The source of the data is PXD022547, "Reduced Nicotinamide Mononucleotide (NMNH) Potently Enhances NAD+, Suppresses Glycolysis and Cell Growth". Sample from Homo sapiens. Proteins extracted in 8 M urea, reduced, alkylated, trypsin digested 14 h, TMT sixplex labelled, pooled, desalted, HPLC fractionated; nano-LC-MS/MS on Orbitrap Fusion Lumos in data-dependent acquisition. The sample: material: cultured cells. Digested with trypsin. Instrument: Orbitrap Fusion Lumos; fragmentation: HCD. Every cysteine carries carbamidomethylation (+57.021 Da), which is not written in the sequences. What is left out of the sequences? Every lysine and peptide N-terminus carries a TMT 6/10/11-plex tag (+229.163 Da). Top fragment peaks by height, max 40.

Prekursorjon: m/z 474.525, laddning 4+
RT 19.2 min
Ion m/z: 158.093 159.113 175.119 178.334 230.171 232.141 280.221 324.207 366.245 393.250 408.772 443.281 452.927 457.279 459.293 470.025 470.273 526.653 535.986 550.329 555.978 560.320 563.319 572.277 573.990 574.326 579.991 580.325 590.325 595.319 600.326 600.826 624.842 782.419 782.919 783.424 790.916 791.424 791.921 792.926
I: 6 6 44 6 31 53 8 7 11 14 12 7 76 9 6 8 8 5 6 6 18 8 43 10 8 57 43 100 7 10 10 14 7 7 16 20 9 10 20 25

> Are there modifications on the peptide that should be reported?
None to report.

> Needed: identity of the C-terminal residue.
R = arginine.

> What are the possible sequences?
GATKESSEKDR (prob. 99%)

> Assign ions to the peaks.
b10^3: 574.33
y1: 175.12
intact tag: 230.17
b4^2: 408.77
precursor-H2O^4: 470.03
precursor-NH3^4: 470.27
b7^2: 560.32
y3^2: 324.21
b8^2: 624.84
b9^3: 535.99
y1-NH3: 158.09

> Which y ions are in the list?
y1 and y3.

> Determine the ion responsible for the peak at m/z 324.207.
Peak at m/z 324.207, assigned y3^2: the last 3 residues (KDR), charge 2+.

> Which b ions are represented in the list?
b4, b7, b8, b9 and b10.